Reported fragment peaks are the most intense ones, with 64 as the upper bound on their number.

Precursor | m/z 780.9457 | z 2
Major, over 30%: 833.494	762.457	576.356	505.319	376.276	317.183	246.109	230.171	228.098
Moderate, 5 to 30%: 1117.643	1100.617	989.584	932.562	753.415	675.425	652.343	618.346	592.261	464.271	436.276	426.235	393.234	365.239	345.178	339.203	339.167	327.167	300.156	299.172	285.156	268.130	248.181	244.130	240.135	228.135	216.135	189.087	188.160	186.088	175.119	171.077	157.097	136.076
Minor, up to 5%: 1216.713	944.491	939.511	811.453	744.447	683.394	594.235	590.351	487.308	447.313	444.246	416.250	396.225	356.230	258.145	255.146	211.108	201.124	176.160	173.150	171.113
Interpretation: TSGVVQGVASVAEK(tmt)
Confidence: confident, 99%
PTMs: a TMT 6/10/11-plex tag on K14; Bond coverage: 12 of 13; Taxon: Mus musculus; Measured neutral mass: 1559.877 Da
Fragment ions: 230.171 [tag ion], 376.276 [y1], 576.356 [y3], 833.494 [y6], 228.098 [b3-H2O], 317.183 [a4], 762.457 [y5], 246.109 [b3], 505.319 [y2], 989.584 [y8], 345.178 [b4], 285.156 [internal VQG], 675.425 [y4], 228.135 [internal VQ], 189.087 [b2], 171.077 [b2-H2O], 244.130 [internal SGV], 1117.643 [y9], 327.167 [b4-H2O], 932.562 [y7], 240.135 [internal VAS-H2O], 1100.617 [y9-NH3], 157.097 [internal GV], 186.088 [internal QG], 426.235 [b5-H2O], 300.156 [internal VAE], 1216.713 [y10], 258.145 [internal VAS], 744.447 [y5-H2O], 487.308 [y2-H2O], 171.113 [internal VA], 444.246 [b5], 416.250 [a5]

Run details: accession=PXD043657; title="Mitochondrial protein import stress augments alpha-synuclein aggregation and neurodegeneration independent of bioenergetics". Sample origin: Mus musculus. Triton X-100 insoluble spinal cord fraction, EasyPep trypsin/Lys-C digestion, TMT labelling, pooled, high-pH reversed-phase fractionation into 8 fractions, 135 min nanoLC gradient, Orbitrap Fusion Lumos, MS2 at 50k resolution. Sample conditions: material: spinal cord, Triton X-100 insoluble fraction; extract: 0.5% Triton X-100 insoluble fraction. Protein cleavage by trypsin. Run on Orbitrap Fusion Lumos.